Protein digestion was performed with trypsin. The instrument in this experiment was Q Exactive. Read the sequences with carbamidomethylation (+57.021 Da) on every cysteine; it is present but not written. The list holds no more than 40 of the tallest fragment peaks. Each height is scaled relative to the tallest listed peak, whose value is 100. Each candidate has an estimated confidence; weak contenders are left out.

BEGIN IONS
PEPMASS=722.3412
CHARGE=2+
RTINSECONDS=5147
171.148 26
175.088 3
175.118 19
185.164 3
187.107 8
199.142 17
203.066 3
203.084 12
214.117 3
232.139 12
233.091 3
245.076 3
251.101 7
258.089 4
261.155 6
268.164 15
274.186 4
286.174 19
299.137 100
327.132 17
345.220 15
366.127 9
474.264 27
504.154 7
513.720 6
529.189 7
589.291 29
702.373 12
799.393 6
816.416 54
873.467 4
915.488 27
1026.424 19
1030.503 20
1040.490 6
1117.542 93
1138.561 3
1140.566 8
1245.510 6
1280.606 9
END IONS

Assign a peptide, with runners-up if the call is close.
{"YYSDVNIDEIGR": "99%"}

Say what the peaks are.
y1: 175.12
SD internal: 203.07
VN internal: 214.12
y2: 232.14
YS-H2O internal: 233.09
DE internal: 245.08
YS internal: 251.10
a2: 299.14
b2: 327.13
y3: 345.22
YSD internal: 366.13
y4: 474.26
b4: 529.19
y5: 589.29
y6: 702.37
y7-NH3: 799.39
y7: 816.42
y8: 915.49
y9: 1030.50
y10: 1117.54
y11: 1280.61